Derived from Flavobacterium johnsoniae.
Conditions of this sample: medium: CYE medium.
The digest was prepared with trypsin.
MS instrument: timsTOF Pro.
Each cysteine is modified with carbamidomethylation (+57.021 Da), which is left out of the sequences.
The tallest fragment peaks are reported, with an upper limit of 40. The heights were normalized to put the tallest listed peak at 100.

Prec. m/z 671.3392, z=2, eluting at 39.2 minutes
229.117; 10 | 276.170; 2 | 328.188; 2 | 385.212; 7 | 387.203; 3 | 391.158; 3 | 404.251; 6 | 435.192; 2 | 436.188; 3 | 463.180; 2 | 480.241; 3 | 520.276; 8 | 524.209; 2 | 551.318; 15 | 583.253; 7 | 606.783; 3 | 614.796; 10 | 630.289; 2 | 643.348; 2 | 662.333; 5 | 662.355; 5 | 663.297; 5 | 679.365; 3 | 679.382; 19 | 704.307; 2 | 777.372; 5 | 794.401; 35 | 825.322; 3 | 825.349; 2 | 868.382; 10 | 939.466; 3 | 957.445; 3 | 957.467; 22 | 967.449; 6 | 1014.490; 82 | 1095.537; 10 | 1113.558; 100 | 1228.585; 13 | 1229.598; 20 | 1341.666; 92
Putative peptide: LDVGYDQFKEK
Confidence in the match: almost certain, 99%
Next best: none close
Chemical formula: C61H92N14O20
Precursor mass error: +1.9 ppm
Explained intensity: 87%
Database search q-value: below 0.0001
Measured neutral mass: 1340.664 Da
Stretches of unproven order: K9-K11
Matched peaks:
1113.558  y9
1341.666  precursor
1014.490  y8
794.401  y6
957.467  y7
1229.598  y10 M+1
679.382  y5
551.318  y4
1228.585  y10
614.796  y10++
229.117  b2
1095.537  y9-H2O
385.212  b4
404.251  y3
662.333  precursor-H2O++
662.355  y5-NH3
663.297  b6
777.372  y6-NH3
939.466  y7-H2O
328.188  b3
276.170  internal FK